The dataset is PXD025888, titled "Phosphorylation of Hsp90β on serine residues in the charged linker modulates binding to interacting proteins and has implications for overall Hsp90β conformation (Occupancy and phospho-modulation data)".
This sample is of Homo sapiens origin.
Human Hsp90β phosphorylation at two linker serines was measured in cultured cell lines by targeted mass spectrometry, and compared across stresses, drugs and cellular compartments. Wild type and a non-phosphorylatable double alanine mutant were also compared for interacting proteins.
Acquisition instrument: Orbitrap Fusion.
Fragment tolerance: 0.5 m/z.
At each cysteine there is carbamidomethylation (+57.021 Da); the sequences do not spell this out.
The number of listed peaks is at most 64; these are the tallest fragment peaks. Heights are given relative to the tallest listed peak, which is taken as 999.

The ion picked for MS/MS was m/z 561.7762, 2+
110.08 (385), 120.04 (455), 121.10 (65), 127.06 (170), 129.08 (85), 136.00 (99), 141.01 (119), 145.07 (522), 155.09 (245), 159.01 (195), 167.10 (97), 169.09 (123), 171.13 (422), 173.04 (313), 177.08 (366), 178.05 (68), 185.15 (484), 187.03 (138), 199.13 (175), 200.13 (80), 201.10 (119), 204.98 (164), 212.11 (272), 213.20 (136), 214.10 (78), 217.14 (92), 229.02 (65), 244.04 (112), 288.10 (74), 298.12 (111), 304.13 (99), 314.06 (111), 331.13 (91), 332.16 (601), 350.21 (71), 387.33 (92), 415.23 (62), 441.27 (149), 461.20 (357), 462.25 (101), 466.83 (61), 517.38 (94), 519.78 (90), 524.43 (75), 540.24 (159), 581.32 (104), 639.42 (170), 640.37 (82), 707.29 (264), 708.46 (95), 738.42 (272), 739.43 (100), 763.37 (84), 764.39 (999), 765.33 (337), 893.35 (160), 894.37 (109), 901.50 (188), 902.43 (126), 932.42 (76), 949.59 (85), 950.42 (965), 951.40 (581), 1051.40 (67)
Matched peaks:
- y1 +R[Label:13C(6)15N(4)], 185.15
- y2 +F, 332.16
- y3 +E, 461.20
- y5 +FV, 707.29
- y6 +G, 764.39
- y7 +E, 893.35
- y8 +G, 950.42
- y9 +T, 1051.40
- b2 +AT, 173.04
- y1-H2O, 167.10
- y2-H2O, 314.06
- y8-H2O, 932.42
- y8-H2O++, 466.83
- b2-H2O, 155.09
- b3-H2O, 212.11
- a2, 145.07
- a4, 331.13
- a8, 763.37
- F immonium, 120.04
- y3 isotope, 462.25
- y5 isotope, 708.46
- y6 isotope, 765.33
- y7 isotope, 894.37
- y8 isotope, 951.40
First choice: ATGEGFVEFR[Label:13C(6)15N(4)], 99%
Mods: a heavy SILAC label on R10; Formula: C44[13C]6H73N9[15N]4O16; Calculated monoisotopic mass: 1121.5381 Da; Precursor mass error: -0.2 ppm; Order not shown by the fragments: F6-V7